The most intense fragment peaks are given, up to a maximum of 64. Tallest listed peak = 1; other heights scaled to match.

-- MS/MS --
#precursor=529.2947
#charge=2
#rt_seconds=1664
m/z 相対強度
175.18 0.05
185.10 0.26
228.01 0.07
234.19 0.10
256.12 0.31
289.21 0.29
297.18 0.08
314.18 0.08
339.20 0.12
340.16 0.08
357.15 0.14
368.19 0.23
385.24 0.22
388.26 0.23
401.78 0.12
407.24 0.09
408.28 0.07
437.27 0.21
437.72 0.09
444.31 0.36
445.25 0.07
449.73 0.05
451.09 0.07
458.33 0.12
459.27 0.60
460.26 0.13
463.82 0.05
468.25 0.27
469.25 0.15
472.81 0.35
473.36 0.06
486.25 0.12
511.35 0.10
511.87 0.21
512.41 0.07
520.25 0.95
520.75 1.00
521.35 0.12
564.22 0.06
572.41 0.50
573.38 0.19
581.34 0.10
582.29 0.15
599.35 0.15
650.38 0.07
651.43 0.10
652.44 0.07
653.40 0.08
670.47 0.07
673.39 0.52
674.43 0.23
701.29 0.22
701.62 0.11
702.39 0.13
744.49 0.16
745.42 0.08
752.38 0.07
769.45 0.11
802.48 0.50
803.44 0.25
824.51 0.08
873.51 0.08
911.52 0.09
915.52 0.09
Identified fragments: 185.10 (b2+), 228.01 (a3+), 234.19 (y2+), 256.12 (b3+), 339.20 (b4-H2O+), 357.15 (b4+), 401.78 (y7++), 437.27 (y8++), 444.31 (y4+), 445.25 (y4+ M+1), 463.82 (y9-H2O++), 468.25 (b5-H2O+), 472.81 (y9++), 486.25 (b5+), 520.75 (p-H2O++), 572.41 (y5+), 573.38 (y5+ M+1), 701.29 (y6+), 802.48 (y7+), 803.44 (y7+ M+1), 824.51 (b8+), 873.51 (y8+), 911.52 (b9+)
Putative IDs:
1) [Acetyl]-AAATEKPLSK - 0.99
Modified residues: acetylation on the N-terminus
Calculated monoisotopic mass: 1056.5815 Da
Precursor error: -6.3 ppm
Share of listed intensity explained: 45%
Backbone bonds with an ion: 8 of 9
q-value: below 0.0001
Source protein: Mitochondrial 2-oxoglutarate/malate carrier protein (AB1Y20_005852, A0AB34J449)
Position in protein: 2-11
Observed mass: 1056.575 Da
Stretches of unproven order: P7-L8

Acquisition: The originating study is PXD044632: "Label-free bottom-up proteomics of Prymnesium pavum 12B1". The biological material was derived from Prymnesium parvum. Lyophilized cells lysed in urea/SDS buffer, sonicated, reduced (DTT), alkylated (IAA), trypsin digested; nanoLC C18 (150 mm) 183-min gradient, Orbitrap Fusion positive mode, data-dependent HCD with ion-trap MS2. Sample details: strain: 12B1; material: lyophilized cell pellet; extract: tryptic peptides (urea/SDS lysate). Proteins were proteolysed with trypsin. How were the spectra acquired? On Orbitrap Fusion, using CID. MS2 resolution: low (0.5 m/z tolerance).